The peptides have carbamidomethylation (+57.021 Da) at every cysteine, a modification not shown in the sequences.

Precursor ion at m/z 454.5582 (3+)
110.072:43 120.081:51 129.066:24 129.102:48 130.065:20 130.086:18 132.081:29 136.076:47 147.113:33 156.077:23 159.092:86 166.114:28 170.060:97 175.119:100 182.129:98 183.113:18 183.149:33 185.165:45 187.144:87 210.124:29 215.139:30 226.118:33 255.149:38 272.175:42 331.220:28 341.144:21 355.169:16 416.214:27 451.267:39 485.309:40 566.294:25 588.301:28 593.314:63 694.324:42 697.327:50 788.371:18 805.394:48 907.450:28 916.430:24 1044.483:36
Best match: WIEQPDFDRR
ID confidence: 0.99
Other contenders: none
Error: +0.3 ppm
Bonds covered: 4 of 9
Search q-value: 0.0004
Peak assignments: 120.081 (imm(F)); 159.092 (imm(W)); 166.114 (y2++); 175.119 (y1); 272.175 (a2); 331.220 (y2); 341.144 (int(QPD)); 593.314 (y4); 788.371 (y6-NH3); 805.394 (y6); 1044.483 (y8-H2O)

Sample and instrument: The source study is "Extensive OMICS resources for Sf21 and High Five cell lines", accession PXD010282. Species listed for the study: Spodoptera frugiperda and Trichoplusia ni. Proteins were proteolysed with trypsin. Fragment peaks have been charge-reduced to 1+ wherever their charge could be determined.